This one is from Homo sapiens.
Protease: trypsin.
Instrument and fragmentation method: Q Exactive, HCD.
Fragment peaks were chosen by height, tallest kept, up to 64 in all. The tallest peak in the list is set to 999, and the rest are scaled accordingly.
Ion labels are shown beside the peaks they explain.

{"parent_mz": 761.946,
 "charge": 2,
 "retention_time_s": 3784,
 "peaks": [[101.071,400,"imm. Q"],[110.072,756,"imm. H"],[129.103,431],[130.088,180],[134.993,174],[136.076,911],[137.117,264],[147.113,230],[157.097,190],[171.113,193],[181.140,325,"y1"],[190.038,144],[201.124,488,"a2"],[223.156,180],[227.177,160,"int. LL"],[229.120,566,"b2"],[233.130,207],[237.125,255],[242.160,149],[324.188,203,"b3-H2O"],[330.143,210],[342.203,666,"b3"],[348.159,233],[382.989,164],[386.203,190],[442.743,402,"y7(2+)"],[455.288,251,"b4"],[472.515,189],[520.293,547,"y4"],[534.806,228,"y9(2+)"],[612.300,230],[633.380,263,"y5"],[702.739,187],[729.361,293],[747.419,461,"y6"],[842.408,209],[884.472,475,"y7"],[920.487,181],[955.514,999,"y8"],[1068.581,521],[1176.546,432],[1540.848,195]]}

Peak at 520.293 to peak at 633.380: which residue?
The observed gap, 113.087, agrees with the residue mass of leucine or isoleucine (L/I), 113.084.

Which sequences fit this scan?
1) EVLLLAHNLPQNR[Label:13C(6)] (0.99)

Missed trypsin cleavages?
None were missed.